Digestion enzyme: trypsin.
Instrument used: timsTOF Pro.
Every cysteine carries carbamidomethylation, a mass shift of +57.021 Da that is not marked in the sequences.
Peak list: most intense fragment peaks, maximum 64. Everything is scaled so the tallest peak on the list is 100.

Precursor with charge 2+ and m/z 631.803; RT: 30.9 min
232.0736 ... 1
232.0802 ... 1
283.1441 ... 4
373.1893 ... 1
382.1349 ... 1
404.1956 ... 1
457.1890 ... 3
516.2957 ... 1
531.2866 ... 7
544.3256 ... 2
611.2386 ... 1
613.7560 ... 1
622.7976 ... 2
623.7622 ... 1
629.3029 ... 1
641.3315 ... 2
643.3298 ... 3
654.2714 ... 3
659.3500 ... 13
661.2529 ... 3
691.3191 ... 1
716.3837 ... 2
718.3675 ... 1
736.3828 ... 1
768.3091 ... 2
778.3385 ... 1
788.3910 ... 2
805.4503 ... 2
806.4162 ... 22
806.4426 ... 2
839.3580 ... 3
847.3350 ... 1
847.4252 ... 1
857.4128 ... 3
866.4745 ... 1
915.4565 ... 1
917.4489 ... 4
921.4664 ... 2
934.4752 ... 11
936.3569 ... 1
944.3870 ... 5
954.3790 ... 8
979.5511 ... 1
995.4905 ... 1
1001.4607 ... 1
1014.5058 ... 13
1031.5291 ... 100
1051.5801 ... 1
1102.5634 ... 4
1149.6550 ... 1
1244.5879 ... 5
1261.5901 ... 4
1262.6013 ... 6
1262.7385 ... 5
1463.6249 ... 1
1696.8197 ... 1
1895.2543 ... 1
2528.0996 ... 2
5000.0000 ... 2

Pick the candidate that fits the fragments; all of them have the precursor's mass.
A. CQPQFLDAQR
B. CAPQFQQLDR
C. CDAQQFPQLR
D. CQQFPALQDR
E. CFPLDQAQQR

CAPQFQQLDR, choice B. Matched b and y ions by option: 1 for A, 8 for B, 2 for C, 2 for D and 2 for E.

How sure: 0.99
Ion assignments: y8 = 1031.5291, y6 = 806.4162, y5 = 659.3500, y8-NH3 = 1014.5058, y7 = 934.4752, y4 = 531.2866, prec = 1262.6013, y9 = 1102.5634, y7-NH3 = 917.4489, b4 = 457.1890, prec-H2O^2+ = 622.7976, y5-H2O = 641.3315, b2 = 232.0736, internal PQFQQ = 629.3029, internal PQF = 373.1893, internal QFQ = 404.1956